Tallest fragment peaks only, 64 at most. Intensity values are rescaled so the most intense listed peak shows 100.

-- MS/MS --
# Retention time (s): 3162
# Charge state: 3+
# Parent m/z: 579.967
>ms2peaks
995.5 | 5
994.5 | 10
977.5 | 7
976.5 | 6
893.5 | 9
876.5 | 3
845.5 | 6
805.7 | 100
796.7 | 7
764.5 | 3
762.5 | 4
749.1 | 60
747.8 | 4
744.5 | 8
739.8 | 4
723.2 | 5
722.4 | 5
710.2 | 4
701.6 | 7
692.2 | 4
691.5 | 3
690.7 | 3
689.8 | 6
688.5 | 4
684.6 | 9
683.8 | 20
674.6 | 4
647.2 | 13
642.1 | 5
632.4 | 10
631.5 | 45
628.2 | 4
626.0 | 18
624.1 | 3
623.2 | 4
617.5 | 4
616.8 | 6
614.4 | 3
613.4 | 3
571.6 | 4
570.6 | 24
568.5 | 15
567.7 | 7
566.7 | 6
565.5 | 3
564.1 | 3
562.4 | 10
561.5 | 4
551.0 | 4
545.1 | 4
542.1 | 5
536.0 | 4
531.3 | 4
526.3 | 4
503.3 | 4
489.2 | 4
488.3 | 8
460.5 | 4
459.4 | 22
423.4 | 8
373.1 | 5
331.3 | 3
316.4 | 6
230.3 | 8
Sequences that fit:
  KLMDEFETIGDVRGK: very high
Elemental formula: C75H124N20O25S; Explained intensity: 59%; Residues the ladder does not order: G10-D11, R13-K15
Matched peaks:
y4 459.4
y6 631.5
y7 744.5
y8 845.5
y8^2 423.4
y10^2 561.5
y11^2 626.0
y12^2 683.8
y13^2 749.1
y14^2 805.7
b4 488.3
b6 764.5
b7 893.5
b8 994.5
b12^2 689.8
y6-H2O 613.4
b8-H2O 976.5
y4 M+1 460.5
y6 M+1 632.4
b8 M+1 995.5

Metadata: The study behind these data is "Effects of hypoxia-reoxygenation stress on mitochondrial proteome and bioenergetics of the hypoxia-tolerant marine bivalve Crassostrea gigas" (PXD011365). Sample species: Magallana gigas. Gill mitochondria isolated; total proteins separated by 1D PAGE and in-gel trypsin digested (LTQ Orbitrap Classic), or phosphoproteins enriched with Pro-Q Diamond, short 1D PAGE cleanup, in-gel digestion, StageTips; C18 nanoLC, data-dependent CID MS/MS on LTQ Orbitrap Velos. Conditions of this sample: material: gill mitochondria. The protein sample was treated with trypsin for digestion. Ion dissociation was performed by CID. Low-resolution MS/MS; allow 0.5 m/z on fragment masses.